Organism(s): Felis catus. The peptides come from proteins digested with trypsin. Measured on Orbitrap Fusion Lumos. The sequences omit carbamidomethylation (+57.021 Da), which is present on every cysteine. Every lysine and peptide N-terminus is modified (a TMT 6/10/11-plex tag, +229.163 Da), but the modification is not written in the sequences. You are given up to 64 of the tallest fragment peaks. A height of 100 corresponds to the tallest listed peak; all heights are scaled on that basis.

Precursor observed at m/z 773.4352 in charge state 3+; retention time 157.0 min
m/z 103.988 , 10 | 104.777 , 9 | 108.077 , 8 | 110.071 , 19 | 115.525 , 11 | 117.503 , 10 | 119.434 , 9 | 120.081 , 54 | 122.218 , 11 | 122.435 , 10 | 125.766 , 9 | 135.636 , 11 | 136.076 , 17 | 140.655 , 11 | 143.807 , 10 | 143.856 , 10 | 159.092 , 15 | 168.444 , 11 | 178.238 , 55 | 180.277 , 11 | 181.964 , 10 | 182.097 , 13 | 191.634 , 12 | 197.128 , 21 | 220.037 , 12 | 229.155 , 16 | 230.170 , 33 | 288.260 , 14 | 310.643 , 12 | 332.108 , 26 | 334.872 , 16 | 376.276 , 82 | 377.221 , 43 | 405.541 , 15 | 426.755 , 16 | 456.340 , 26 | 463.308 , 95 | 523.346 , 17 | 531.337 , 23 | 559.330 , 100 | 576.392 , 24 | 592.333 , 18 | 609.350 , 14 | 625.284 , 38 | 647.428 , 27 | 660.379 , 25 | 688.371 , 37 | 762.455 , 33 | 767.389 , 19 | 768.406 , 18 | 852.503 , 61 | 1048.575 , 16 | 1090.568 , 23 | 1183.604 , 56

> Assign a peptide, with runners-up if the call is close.
#1 ESLPPVTDDFLLDALSK	confident

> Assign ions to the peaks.
559.330 b3 | 463.308 y2 | 376.276 y1 | 852.503 b6 | 1183.604 b9 | 120.081 imm(F) | 625.284 internal PPVTDD | 230.170 cleaved tag | 762.455 y5 | 647.428 y4 | 332.108 internal TDD | 576.392 y3 | 531.337 a3 | 197.128 internal PV

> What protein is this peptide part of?
Calpastatin (CAST, A0ABI7WUM1), residues 586 to 602.

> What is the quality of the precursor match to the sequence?
The mass error is +0.6 ppm, as the calculated m/z is 773.4347.

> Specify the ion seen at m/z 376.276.
For m/z 376.276, the assignment is y1: the last residue (K), charge 1+.